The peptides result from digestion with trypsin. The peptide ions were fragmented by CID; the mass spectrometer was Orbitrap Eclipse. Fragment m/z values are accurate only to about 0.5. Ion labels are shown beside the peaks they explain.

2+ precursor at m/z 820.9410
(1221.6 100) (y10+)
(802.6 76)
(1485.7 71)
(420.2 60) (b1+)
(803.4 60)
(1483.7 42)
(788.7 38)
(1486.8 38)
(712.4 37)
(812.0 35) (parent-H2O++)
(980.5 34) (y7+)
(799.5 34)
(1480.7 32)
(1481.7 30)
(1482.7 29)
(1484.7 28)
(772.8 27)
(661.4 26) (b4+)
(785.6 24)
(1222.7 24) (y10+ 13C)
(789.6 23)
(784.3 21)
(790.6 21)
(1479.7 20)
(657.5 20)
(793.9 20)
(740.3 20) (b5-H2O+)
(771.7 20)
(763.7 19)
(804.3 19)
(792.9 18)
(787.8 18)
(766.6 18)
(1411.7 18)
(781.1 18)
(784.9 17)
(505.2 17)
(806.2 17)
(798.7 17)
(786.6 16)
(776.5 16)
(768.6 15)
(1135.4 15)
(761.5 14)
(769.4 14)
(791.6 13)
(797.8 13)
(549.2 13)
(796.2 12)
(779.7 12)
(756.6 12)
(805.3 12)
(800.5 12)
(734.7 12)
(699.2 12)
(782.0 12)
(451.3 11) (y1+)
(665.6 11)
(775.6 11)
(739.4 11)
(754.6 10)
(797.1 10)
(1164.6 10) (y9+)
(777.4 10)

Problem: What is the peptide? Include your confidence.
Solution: (tmtpro)-DGPSPNSGSSK(tmtpro) (99%)

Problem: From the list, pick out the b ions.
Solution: b1 and b4.